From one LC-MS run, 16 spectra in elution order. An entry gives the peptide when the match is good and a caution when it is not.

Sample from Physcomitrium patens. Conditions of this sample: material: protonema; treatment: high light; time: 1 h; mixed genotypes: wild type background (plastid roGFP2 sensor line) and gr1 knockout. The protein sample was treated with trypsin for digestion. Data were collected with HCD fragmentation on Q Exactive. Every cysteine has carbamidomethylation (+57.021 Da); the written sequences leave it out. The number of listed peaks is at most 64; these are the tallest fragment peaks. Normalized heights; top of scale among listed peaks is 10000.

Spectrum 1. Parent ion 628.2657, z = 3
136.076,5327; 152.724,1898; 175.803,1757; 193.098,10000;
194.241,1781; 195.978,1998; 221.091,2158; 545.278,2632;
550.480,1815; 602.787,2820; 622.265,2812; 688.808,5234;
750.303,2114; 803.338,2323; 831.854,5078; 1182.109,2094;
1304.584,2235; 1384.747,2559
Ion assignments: 545.28 [y6] | 602.79 [y12²⁺] | 688.81 [y14²⁺] | 803.34 [y17²⁺] | 831.85 [y18²⁺] | 221.09 [b2] | 193.10 [a2] | 622.27 [prec-H2O³⁺] | 136.08 [imm. Y]
Proposed peptides:
#1 GYGGGDGDSEEEGKGGAANR - fairly confident
Chemical formula: C73H111N25O34 | Residues the ladder does not order: G1-Y2, G4-D6, G7-D8, S9-K14, G15-R20

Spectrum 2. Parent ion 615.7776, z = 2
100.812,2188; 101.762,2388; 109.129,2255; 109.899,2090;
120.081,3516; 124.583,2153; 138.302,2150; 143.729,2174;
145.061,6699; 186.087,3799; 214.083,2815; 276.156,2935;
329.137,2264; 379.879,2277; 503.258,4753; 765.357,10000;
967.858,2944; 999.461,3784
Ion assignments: 276.16 [y2] | 765.36 [y7] | 999.46 [y9] | 145.06 [b2] | 214.08 [b3-H2O] | 120.08 [imm. F]
Proposed peptides:
#1 SGSSFSSSVEEK - fairly confident
Chemical formula: C50H79N13O23 | Residues the ladder does not order: S1-G2, S4-F5, S6-E10, E11-K12

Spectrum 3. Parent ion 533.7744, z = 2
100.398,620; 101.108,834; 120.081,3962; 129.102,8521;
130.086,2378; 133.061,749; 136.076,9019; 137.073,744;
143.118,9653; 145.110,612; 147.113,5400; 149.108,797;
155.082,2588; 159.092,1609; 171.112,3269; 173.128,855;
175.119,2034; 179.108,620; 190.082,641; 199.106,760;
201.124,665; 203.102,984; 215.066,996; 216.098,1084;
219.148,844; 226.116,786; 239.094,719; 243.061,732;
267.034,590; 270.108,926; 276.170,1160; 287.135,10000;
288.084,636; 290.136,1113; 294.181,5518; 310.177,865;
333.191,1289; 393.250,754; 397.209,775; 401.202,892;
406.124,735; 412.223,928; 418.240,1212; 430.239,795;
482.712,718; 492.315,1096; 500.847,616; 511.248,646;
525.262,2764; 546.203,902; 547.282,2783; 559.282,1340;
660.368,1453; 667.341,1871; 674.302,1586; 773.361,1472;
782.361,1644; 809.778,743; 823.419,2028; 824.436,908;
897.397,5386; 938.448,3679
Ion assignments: 147.11 [y1] | 294.18 [y2] | 393.25 [y3] | 492.32 [y4] | 823.42 [y7] | 938.45 [y8] | 674.30 [b6] | 773.36 [b7] | 129.10 [y1-H2O] | 130.09 [y1-NH3] | 276.17 [y2-H2O] | 226.12 [b2-H2O] | 101.11 [a1] | 525.26 [prec-NH3²⁺] | 401.20 [internal-SDVV] | 120.08 [imm. F]
Proposed peptides:
#1 KDESDVVFK - confident
Chemical formula: C47H75N11O17 | Residues the ladder does not order: E3-D5

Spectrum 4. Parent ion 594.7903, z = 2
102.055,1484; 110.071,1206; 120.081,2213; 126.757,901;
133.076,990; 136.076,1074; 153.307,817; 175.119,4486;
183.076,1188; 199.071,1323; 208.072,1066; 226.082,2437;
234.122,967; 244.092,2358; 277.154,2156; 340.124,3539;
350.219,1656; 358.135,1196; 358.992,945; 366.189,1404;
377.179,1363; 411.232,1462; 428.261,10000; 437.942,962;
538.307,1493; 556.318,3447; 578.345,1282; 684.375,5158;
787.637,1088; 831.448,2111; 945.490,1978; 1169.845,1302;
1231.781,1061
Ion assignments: 175.12 [y1] | 428.26 [y4] | 556.32 [y5] | 684.38 [y6] | 831.45 [y7] | 945.49 [y8] | 244.09 [b2] | 358.14 [b3] | 411.23 [y4-NH3] | 226.08 [b2-H2O] | 340.12 [b3-H2O] | 102.06 [a1] | 120.08 [imm. F]
Proposed peptides:
#1 ENNFQQPGVR - confident
Chemical formula: C50H77N17O17 | Residues the ladder does not order: E1-N2, P7-V9

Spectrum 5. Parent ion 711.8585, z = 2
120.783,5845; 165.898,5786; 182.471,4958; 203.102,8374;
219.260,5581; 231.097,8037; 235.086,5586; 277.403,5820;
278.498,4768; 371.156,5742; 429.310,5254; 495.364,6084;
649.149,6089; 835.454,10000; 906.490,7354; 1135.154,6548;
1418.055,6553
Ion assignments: 835.45 [y9] | 906.49 [y10] | 231.10 [b2] | 371.16 [b4-H2O] | 203.10 [a2]
Proposed peptides:
#1 TESAQASSSGGLLSK - tentative

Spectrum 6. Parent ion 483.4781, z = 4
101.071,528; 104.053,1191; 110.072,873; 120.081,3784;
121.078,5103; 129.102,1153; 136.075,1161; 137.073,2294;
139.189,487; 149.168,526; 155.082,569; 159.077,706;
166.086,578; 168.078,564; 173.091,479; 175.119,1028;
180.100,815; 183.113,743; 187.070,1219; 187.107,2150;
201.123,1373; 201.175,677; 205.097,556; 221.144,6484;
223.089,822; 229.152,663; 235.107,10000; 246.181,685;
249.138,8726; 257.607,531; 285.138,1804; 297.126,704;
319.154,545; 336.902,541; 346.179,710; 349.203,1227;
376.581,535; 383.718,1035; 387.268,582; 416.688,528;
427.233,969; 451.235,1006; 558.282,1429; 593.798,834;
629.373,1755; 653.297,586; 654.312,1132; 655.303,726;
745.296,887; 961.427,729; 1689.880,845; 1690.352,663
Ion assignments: 175.12 [y1] | 629.37 [y6] | 383.72 [y7²⁺] | 427.23 [y8²⁺] | 558.28 [y10²⁺] | 593.80 [y11²⁺] | 745.30 [b7] | 101.07 [imm. Q] | 110.07 [imm. H] | 120.08 [imm. F]
Proposed peptides:
#1 KDEEGADAFDSHGLQVGR - fairly confident
Chemical formula: C80H123N25O31 | Residues the ladder does not order: K1-D7, F9-D10, G13-G17

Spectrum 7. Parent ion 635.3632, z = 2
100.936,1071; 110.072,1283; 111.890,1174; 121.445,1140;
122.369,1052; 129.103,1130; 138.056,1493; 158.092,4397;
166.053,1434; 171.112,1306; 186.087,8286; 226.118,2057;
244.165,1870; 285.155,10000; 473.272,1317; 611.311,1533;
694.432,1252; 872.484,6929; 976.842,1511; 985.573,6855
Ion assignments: 244.17 [y2] | 473.27 [y5] | 872.48 [y10] | 985.57 [y11] | 186.09 [b2] | 285.16 [b3] | 129.10 [y1-H2O] | 158.09 [a2] | 171.11 [internal-AV]
Proposed peptides:
#1 NAVIGATIGGTAPK - fairly confident
Chemical formula: C55H96N16O18 | Residues the ladder does not order: N1-A2, G5-G9, G10-A12, P13-K14

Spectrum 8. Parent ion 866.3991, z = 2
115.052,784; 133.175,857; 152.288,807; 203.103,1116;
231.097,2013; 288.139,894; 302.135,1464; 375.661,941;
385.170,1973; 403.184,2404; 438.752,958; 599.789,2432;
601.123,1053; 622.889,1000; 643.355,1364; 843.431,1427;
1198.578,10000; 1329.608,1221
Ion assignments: 643.36 [y6] | 843.43 [y8] | 1198.58 [y11] | 599.79 [y11²⁺] | 1329.61 [y12] | 231.10 [b2] | 302.14 [b3] | 403.18 [b4] | 385.17 [b4-H2O] | 203.10 [a2]
Proposed peptides:
#1 TEATMPEEEAPSNLGR - fairly confident
Chemical formula: C70H114N20O29S | Residues the ladder does not order: T1-E2, P6-E8, E9-A10, P11-R16

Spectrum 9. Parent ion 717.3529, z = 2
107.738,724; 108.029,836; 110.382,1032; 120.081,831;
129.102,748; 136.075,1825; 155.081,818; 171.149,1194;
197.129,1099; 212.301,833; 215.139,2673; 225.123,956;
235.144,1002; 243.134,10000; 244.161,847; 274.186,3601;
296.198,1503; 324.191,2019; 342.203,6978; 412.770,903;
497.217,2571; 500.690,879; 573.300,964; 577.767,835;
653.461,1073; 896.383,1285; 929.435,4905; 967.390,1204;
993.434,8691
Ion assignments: 274.19 [y2] | 896.38 [y8] | 993.43 [y9] | 497.22 [y9²⁺] | 243.13 [b2] | 342.20 [b3] | 573.30 [y5-CH4SO] | 929.44 [y9-CH4SO] | 225.12 [b2-H2O] | 324.19 [b3-H2O] | 215.14 [a2] | 155.08 [internal-PG] | 197.13 [internal-VP] | 296.20 [internal-VVP]
Proposed peptides:
#1 ELVVPGSDTM[Oxidation]DVR - fairly confident
Chemical formula: C59H100N16O23S | Residues the ladder does not order: E1-L2, G6-D11, V12-R13

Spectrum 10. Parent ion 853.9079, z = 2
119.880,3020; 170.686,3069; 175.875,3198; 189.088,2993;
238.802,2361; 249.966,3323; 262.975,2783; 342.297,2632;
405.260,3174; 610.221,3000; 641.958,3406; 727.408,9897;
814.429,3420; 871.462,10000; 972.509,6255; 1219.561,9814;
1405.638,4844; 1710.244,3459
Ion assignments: 727.41 [y6] | 871.46 [y8] | 972.51 [y9] | 1219.56 [y11] | 1405.64 [y13] | 189.09 [b2]
Proposed peptides:
#1 TSLGECSTGSPVNLER - fairly confident
Chemical formula: C68H115N21O28S | Residues the ladder does not order: T1-S2, G4-E5, C6-S7, G9-S10, P11-R16

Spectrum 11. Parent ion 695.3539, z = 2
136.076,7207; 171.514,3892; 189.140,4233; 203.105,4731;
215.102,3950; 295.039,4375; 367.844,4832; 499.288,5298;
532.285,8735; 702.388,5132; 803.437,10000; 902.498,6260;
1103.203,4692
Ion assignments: 532.29 [y5] | 702.39 [y7] | 803.44 [y8] | 902.50 [y9] | 215.10 [b2]
Proposed peptides:
#1 DVSGEVTAVGSNVR - fairly confident
Chemical formula: C56H96N18O23 | Residues the ladder does not order: D1-V2, S3-E5, A8-V9, G10-R14

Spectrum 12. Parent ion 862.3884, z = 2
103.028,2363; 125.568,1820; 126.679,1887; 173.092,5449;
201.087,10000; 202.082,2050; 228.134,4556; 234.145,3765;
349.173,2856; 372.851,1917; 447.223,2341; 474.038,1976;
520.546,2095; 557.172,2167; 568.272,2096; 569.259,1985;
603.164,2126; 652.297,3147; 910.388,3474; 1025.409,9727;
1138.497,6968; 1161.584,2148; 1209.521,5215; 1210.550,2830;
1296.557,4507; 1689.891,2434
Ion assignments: 234.15 [y2] | 349.17 [y3] | 652.30 [y6] | 910.39 [y8] | 1025.41 [y9] | 1138.50 [y10] | 1209.52 [y11] | 1296.56 [y12] | 201.09 [b2] | 568.27 [b6-H2O] | 569.26 [b6-NH3] | 173.09 [a2] | 202.08 [internal-NS] | 228.13 [internal-LN]
Proposed peptides:
#1 EALNSAIDEEMTADSK - confident
Chemical formula: C69H114N18O31S | Residues the ladder does not order: E1-A2, L3-N4, M11-A13, S15-K16

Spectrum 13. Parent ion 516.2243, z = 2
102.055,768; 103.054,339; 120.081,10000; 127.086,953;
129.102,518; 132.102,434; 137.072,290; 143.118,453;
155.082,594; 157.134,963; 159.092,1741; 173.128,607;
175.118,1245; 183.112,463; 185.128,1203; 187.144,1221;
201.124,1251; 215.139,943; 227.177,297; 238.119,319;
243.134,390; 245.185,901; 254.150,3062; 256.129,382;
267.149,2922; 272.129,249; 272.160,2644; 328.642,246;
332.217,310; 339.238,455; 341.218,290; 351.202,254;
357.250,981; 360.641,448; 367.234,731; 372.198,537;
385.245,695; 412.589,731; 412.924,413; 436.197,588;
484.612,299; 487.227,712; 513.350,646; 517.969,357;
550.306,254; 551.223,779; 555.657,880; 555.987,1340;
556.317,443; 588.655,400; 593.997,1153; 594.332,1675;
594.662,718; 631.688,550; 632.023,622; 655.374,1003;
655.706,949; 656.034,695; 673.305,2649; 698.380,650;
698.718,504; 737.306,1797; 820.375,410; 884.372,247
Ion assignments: 175.12 [y1] | 436.20 [y3] | 551.22 [y4] | 737.31 [y5] | 884.37 [y6] | 372.20 [y3-CH4SO] | 487.23 [y4-CH4SO] | 673.31 [y5-CH4SO] | 360.64 [y5-NH3²⁺] | 820.38 [y6-CH4SO] | 267.15 [a2] | 120.08 [imm. F] | 159.09 [imm. W]
Proposed peptides:
#1 FFWDNM[Oxidation]R - confident
Chemical formula: C48H62N12O12S | Residues the ladder does not order: N5-M6

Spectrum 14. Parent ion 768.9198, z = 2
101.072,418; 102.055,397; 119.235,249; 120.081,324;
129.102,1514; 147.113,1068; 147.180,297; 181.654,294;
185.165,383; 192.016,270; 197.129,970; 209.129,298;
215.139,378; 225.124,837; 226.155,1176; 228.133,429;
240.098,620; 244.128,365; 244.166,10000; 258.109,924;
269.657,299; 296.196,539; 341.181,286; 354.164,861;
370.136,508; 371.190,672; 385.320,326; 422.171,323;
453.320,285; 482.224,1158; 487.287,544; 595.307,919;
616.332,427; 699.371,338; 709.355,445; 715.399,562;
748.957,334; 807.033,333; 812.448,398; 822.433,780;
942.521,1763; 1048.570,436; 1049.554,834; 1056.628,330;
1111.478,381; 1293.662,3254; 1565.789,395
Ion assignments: 147.11 [y1] | 244.17 [y2] | 487.29 [y4] | 616.33 [y5] | 715.40 [y6] | 942.52 [y8] | 225.12 [b2] | 354.16 [b3] | 482.22 [b4] | 595.31 [b5] | 709.36 [b6] | 822.43 [b7] | 1293.66 [b11] | 129.10 [y1-H2O] | 226.16 [y2-H2O] | 341.18 [y3-H2O] | 197.13 [a2] | 228.13 [internal-LN] | 240.10 [internal-EQ-H2O] | 244.13 [internal-KD] | 258.11 [internal-EQ] | 371.19 [internal-LEQ] | 101.07 [imm. Q] | 102.06 [imm. E]
Proposed peptides:
#1 [Gln->pyro-Glu]-QLEQLNIVEKDPK - confident
Chemical formula: C68H113N17O23 | Residues the ladder does not order: Q1-L2, K10-D11

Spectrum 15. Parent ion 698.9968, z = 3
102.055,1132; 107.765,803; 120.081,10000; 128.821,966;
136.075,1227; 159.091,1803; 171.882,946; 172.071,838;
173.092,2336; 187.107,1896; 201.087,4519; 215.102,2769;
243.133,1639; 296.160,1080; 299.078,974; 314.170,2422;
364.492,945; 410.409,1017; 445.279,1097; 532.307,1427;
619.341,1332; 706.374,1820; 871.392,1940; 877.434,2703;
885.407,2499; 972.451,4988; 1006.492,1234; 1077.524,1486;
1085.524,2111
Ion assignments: 445.28 [y5] | 532.31 [y6] | 619.34 [y7] | 706.37 [y8] | 877.43 [y10] | 1006.49 [y11] | 1077.52 [y12] | 215.10 [b2] | 871.39 [b8] | 187.11 [a2] | 172.07 [internal-GN] | 173.09 [internal-AE-CO] | 201.09 [internal-AE] | 102.06 [imm. E] | 120.08 [imm. F] | 159.09 [imm. W]
Proposed peptides:
#1 VDAWDGNLFAEGNSSSGAAVK - fairly confident
Chemical formula: C90H135N25O33 | Residues the ladder does not order: V1-D2, A3-L8, G12-N13, G17-K21

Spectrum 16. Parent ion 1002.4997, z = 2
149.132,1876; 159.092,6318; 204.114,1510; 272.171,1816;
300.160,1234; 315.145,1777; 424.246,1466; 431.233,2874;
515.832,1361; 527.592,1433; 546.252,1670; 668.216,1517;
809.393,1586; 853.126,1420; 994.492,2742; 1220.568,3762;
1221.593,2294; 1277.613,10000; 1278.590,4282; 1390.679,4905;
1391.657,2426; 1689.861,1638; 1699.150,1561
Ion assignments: 431.23 [y4] | 546.25 [y5] | 994.49 [y9] | 1220.57 [y11] | 1277.61 [y12] | 1390.68 [y13] | 1689.86 [y16] | 315.15 [b2] | 159.09 [imm. W]
Proposed peptides:
#1 WQGELLGPESLTFDAQGR - fairly confident
Chemical formula: C89H134N24O29 | Residues the ladder does not order: W1-Q2, G3-L5, P8-E9, S10-F13, A15-R18